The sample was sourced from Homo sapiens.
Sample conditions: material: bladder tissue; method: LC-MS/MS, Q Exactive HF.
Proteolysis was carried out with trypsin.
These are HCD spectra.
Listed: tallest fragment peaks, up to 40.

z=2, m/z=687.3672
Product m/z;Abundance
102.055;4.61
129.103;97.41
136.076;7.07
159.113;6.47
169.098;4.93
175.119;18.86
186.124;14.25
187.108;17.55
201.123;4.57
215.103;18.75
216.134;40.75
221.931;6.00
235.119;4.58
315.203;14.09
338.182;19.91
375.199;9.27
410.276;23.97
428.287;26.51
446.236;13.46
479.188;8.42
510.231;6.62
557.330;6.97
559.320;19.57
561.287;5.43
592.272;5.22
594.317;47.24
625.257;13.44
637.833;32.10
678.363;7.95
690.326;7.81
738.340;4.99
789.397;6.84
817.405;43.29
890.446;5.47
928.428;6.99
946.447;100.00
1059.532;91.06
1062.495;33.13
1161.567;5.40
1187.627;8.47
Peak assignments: 175.119 (y1), 375.199 (y3), 446.236 (y4), 559.320 (y5), 817.405 (y7), 946.447 (y8), 1059.532 (y9), 1187.627 (y10), 594.317 (y10++), 637.833 (y11++), 187.108 (b2), 315.203 (b3), 428.287 (b4), 557.330 (b5), 169.098 (b2-H2O), 410.276 (b4-H2O), 159.113 (a2), 678.363 (prec-H2O++), 216.134 (int SK), 102.055 (imm E)
Rank 1: VSKLEEELAAER (99%)
Modifications: none | Theoretical neutral mass: 1372.7198 Da | Precursor error: +0.0 ppm | Explained intensity: 66% | Backbone bonds with an ion: 9 of 11 | Measured neutral mass: 1372.720 Da